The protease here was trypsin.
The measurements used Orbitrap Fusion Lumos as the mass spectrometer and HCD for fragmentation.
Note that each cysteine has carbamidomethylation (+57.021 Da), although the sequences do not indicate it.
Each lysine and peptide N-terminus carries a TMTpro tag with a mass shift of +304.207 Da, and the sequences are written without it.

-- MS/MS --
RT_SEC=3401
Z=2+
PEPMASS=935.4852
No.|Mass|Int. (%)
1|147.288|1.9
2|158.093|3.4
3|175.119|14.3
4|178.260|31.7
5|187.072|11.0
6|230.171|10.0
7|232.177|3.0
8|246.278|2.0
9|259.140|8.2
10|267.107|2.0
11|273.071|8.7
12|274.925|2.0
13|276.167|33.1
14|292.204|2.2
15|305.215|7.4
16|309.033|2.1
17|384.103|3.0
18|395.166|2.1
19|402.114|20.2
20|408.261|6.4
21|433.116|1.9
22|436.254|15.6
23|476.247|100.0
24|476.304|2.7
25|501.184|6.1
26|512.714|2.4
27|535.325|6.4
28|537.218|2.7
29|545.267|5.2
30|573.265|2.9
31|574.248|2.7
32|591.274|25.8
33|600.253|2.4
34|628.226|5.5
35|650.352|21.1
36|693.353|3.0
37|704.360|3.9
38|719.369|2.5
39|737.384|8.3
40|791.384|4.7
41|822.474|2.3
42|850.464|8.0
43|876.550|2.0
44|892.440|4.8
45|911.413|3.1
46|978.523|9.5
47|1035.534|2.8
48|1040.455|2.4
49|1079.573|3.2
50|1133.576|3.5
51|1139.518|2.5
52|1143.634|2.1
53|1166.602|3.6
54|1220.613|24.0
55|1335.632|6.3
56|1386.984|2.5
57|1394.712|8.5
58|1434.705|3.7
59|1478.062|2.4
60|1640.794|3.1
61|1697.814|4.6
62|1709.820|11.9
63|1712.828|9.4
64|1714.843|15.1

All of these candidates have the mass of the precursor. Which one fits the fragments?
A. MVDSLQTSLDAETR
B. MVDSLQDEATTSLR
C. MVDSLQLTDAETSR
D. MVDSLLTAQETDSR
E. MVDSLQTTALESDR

MVDSLQTSLDAETR, choice A. Matching the b and y ions to the spectrum gives 20 for A, 12 for B, 12 for C, 10 for D and 14 for E.

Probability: 99%
Marked peaks:
y1 +R 175.119
y2 +T 276.167
y4 +AE 476.247
y5 +D 591.274
y6 +L 704.360
y7 +S 791.384
y8 +T 892.440
y10 +LQ 1133.576
y11 +S 1220.613
y12 +D 1335.632
y13 +V 1434.705
b1 +M 436.254
b2 +V 535.325
b3 +D 650.352
b4 +S 737.384
b5 +L 850.464
b6 +Q 978.523
b7 +T 1079.573
b8 +S 1166.602
b10 +LD 1394.712
y1-NH3 158.093
y2-NH3 259.140
y5-H2O 573.265
y5-NH3 574.248
b4-H2O 719.369
a1 408.261
a5 822.474
int DA 187.072
intact tag 305.215